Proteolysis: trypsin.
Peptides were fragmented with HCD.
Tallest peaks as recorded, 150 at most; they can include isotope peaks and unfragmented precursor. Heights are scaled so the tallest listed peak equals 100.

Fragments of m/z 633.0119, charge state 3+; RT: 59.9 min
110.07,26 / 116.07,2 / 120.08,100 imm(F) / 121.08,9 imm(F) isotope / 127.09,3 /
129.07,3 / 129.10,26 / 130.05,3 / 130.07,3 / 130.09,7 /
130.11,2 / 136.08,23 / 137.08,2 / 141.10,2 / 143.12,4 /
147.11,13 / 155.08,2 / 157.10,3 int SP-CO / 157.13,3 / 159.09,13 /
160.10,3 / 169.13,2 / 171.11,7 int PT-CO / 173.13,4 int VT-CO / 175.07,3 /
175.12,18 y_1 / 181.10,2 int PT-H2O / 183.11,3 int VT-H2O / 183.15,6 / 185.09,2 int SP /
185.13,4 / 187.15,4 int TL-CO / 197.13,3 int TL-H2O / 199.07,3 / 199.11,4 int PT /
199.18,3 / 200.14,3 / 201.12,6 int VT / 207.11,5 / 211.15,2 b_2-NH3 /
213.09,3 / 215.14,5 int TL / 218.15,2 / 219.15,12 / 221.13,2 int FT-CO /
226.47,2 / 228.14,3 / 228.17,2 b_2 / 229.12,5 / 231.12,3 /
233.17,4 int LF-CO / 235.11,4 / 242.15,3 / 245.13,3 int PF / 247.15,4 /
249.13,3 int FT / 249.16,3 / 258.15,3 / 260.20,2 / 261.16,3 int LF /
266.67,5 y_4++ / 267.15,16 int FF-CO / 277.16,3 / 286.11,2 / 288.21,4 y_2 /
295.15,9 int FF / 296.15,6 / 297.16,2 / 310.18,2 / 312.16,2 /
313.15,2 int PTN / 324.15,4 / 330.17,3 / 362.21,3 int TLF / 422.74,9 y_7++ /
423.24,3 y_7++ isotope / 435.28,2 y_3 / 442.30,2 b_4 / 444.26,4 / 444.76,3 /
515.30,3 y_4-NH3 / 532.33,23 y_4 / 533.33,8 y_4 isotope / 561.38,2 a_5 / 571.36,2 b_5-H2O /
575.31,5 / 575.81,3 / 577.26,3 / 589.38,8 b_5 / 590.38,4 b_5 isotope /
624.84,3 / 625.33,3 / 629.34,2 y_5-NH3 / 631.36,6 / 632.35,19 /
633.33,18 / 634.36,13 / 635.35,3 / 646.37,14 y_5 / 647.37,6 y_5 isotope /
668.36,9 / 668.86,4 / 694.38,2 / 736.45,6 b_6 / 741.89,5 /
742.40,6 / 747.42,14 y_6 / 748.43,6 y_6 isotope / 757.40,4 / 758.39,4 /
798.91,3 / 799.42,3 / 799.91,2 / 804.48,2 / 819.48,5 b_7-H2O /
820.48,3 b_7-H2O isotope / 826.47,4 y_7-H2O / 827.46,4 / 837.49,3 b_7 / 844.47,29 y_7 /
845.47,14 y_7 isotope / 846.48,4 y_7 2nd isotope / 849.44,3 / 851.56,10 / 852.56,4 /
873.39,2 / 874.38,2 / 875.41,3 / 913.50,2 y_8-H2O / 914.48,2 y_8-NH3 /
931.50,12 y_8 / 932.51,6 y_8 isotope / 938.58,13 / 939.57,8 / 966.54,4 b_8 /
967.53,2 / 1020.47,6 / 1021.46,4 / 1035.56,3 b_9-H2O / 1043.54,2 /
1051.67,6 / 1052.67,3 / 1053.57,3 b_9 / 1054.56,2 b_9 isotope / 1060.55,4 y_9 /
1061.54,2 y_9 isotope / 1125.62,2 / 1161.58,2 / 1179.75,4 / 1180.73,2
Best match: KVTLFFTESPTNPFLR
ID confidence: 0.99
Formula: C90H137N21O24 | Monoisotopic mass: 1896.0145 Da | Error: -0.3 ppm | Share of listed intensity explained: 50% | Cleavages seen: 13 of 15 | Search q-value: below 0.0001 | Precursor neutral mass: 1896.014 Da | Order not fixed by the main ion series: K1-V2, T3-L4